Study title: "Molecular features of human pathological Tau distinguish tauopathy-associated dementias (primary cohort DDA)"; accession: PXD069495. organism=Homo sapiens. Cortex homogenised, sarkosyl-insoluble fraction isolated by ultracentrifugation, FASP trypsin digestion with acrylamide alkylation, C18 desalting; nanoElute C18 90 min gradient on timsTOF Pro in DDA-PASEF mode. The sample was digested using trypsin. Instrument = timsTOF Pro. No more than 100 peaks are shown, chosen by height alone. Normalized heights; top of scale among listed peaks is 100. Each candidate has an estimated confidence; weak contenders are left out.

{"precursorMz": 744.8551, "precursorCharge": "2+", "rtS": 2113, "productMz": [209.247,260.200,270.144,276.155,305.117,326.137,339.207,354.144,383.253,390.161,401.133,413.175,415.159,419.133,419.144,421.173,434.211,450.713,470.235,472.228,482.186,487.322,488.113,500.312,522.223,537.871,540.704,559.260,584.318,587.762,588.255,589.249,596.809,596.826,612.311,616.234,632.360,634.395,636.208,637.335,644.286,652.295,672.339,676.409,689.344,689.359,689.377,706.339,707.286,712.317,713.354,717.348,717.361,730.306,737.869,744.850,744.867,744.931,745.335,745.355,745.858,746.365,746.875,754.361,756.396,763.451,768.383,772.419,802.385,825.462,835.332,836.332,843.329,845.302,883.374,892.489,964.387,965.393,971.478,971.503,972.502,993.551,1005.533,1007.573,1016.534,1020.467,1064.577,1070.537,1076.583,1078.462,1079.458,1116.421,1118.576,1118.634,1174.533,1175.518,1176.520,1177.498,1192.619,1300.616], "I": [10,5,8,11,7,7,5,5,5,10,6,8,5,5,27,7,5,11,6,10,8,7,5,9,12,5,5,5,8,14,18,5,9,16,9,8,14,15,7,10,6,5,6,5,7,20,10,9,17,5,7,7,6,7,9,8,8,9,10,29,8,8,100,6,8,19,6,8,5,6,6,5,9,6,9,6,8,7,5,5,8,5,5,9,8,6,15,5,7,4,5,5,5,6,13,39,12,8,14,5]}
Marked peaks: 260.200: y2 | 487.322: y4 | 971.503: y8 | 419.144: b4 | 589.249: b6 | 1116.421: b10 | 401.133: b4-H2O
Candidate peptides: {"SSEDVAEM(+15.99)HNILK": 0.55}